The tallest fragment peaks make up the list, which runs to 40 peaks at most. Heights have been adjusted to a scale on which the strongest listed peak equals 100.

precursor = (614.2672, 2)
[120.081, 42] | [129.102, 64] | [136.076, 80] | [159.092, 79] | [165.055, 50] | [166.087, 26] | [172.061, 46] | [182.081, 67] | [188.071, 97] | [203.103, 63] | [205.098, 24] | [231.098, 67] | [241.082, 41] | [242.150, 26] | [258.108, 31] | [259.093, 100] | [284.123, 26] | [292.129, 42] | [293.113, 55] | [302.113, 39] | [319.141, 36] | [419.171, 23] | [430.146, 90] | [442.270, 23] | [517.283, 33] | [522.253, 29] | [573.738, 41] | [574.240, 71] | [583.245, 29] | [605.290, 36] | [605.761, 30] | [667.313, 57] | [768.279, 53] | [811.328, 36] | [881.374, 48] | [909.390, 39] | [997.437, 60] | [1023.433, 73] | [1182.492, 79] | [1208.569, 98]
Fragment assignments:
| m/z | ion |
|---|---|
| 205.098 | y1 |
| 319.141 | y2 |
| 583.245 | y4 |
| 997.437 | y8 |
| 231.098 | b2 |
| 909.390 | b8 |
| 1023.433 | b9 |
| 302.113 | y2-NH3 |
| 203.103 | a2 |
| 605.761 | precursor-NH3++ |
| 136.076 | imm. Y |
| 159.092 | imm. W |
Top hit: TENKDGTYNW (confidence 90%)
PTMs: none
Elemental formula: C53H74N14O20
Calculated mass: 1226.5204 Da
Backbone bonds with an ion: 4 of 9
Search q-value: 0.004
Residues the ladder does not order: T1-E2, N3-G6, T7-Y8

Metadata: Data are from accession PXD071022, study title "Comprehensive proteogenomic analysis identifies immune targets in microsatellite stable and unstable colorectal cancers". Species: Homo sapiens. The sample: material: primary tumor tissue (sigmoid colon); clinical group: colon adenocarcinoma; extract: HLA class I peptides (W6/32 immunoprecipitation). Keep in mind that nobody digested this sample with a protease before measuring it. Acquisition was done on Orbitrap Ascend.